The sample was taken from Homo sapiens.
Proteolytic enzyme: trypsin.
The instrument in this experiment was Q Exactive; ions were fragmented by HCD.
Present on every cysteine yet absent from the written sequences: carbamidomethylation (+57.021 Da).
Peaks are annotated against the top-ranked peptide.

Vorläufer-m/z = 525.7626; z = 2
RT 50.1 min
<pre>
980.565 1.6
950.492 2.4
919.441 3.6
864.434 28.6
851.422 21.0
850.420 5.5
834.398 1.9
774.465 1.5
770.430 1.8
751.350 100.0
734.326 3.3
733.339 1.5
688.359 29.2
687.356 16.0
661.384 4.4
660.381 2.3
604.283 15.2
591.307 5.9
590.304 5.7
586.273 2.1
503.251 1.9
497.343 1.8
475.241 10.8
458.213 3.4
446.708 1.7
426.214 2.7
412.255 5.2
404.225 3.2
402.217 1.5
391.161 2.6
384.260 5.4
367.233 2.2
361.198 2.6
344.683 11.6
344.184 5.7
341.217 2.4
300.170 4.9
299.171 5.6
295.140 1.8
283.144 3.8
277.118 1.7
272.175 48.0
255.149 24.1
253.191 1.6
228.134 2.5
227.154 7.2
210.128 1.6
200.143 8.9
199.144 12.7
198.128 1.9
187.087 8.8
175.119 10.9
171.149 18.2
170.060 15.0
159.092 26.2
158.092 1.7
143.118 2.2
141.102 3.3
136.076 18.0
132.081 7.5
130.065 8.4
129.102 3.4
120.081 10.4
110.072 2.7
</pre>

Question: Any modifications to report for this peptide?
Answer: No, nothing to report.

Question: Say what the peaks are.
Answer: 175.119: y1 | 361.198: y2 | 475.241: y3 | 604.283: y4 | 751.350: y5 | 864.434: y6 | 300.170: b2 | 158.092: y1-NH3 | 458.213: y3-NH3 | 586.273: y4-H2O | 733.339: y5-H2O | 734.326: y5-NH3 | 272.175: a2 | 277.118: int. FE | 391.161: int. FEN | 120.081: imm F | 159.092: imm W

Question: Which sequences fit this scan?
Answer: WIFENWR
ID confidence: 99%

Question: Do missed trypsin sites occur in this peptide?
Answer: There are none.